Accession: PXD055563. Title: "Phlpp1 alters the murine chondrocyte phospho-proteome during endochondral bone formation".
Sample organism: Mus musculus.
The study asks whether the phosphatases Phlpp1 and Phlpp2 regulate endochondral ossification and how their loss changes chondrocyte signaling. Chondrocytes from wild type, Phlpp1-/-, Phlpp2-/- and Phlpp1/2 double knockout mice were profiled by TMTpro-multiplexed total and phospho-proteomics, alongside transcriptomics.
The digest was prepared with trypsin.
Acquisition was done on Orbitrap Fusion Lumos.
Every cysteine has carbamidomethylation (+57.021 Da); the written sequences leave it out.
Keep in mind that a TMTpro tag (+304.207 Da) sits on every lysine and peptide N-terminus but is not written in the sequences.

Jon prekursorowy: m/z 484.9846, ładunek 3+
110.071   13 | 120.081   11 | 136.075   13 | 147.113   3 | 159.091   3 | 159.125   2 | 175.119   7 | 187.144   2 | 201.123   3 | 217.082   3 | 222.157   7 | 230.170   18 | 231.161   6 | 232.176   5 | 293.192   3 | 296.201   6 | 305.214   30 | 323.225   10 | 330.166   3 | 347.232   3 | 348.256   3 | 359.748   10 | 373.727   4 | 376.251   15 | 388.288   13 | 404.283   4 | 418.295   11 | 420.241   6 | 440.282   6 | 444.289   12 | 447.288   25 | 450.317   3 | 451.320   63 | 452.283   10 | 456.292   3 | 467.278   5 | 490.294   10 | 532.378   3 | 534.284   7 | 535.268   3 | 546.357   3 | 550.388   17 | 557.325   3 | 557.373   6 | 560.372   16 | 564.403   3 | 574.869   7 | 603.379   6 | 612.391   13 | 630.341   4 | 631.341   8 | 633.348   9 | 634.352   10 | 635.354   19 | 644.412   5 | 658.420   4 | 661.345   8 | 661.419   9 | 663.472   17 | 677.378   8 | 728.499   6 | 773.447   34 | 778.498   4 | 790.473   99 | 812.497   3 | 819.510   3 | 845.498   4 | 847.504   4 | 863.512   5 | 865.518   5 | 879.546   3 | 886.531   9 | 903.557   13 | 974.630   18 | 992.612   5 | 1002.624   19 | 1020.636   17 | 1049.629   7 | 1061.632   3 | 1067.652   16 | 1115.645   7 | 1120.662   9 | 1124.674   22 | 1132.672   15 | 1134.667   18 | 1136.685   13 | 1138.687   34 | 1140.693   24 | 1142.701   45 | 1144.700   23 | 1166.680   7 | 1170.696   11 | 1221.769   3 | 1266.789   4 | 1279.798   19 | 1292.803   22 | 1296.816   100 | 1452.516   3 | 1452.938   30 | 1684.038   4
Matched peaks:
- 451.32: y1
- 550.39: y2
- 663.47: y3
- 778.50: y4
- 879.55: y5
- 231.16: b1 2+
- 790.47: b4
- 903.56: b5
- 452.28: b5 2+
- 1002.62: b6
- 532.38: y2-H2O
- 557.37: b2-NH3
- 658.42: b3-NH3
- 773.45: b4-NH3
- 886.53: b5-NH3
- 974.63: a6
- 1452.94: precursor
- 330.17: internal-LTD
- 305.21: whole tag
Peptide matches:
* RLTDLVK	very strong, 99%
Modifications: only the fixed ones; Formula: C53[13C]14H119N13[15N]4O17; Theoretical neutral mass: 1451.9321 Da; Mass error: -0.1 ppm; Explained intensity: 31%; Species: Mus musculus; Residues the ladder does not order: none